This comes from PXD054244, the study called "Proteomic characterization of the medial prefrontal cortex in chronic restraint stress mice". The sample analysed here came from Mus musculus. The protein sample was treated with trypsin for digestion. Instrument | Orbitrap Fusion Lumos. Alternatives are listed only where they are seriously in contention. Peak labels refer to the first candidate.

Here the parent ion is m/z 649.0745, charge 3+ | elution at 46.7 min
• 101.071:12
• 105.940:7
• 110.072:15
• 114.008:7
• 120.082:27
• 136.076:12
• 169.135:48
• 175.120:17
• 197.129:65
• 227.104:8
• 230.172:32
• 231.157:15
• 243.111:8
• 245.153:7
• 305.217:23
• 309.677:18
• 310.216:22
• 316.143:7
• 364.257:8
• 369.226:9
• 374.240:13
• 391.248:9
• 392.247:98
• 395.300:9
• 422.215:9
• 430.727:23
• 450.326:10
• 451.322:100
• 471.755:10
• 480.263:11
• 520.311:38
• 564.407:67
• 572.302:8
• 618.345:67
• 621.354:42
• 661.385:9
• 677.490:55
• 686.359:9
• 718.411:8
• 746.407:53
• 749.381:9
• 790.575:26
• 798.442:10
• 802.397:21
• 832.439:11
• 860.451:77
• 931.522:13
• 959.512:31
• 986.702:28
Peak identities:
101.071	imm Q
169.135	internal VP-CO
197.129	internal VP
227.104	internal PE
243.111	internal QN
305.217	whole tag
310.216	internal PVI
364.257	a1
392.247	b1
451.322	y1
564.407	y2
618.345	b3
677.490	y3
718.411	a4
746.407	b4
790.575	y4
860.451	b5
931.522	a6
959.512	b6
986.702	y6
Suggested sequence: (+304.21)-SPEQNVPVILLK(+304.21)
Confidence in the match: 99%
Modifications: a TMTpro tag on the N-terminus and a TMTpro tag on K12
Monoisotopic mass: 1944.1905 Da
Precursor mass error: +5.7 ppm
Species: Mus musculus
Neutral mass: 1944.202 Da